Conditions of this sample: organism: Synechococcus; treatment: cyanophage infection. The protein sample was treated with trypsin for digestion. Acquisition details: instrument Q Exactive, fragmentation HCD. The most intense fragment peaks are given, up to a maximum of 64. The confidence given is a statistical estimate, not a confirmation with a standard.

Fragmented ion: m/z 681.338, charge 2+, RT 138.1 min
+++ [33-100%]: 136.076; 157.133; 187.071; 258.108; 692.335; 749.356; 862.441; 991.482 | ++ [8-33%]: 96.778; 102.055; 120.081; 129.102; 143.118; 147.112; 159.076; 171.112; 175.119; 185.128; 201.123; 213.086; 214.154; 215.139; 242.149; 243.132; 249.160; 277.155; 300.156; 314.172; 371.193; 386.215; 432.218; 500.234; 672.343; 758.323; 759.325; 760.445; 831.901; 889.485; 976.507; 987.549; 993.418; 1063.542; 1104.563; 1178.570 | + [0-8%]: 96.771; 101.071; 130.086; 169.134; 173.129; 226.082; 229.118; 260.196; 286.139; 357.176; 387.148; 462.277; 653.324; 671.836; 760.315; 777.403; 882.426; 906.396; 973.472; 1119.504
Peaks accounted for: 175.119 is y1 | 432.218 is y4 | 692.335 is y6 | 749.356 is y7 | 862.441 is y8 | 991.482 is y9 | 1104.563 is y10 | 187.071 is b2 | 258.108 is b3 | 371.193 is b4 | 500.234 is b5 | 973.472 is y9-H2O | 159.076 is a2 | 143.118 is internal-LG-CO | 157.133 is internal-AL-CO | 171.112 is internal-LG | 185.128 is internal-AL | 215.139 is internal-LE-CO | 243.132 is internal-LE | 300.156 is internal-ELG | 314.172 is internal-ALE | 102.055 is Imm-E | 136.076 is Imm-Y
Best match: DAALELGPYGAER (0.99)
Elemental formula: C59H92N16O21 | Monoisotopic mass: 1360.6623 Da | Intensity explained: 61% | Bonds covered: 8 of 12 | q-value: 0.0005 | Observed mass: 1360.661 Da | Stretches of unproven order: D1-A2, P8-Y9, G10-E12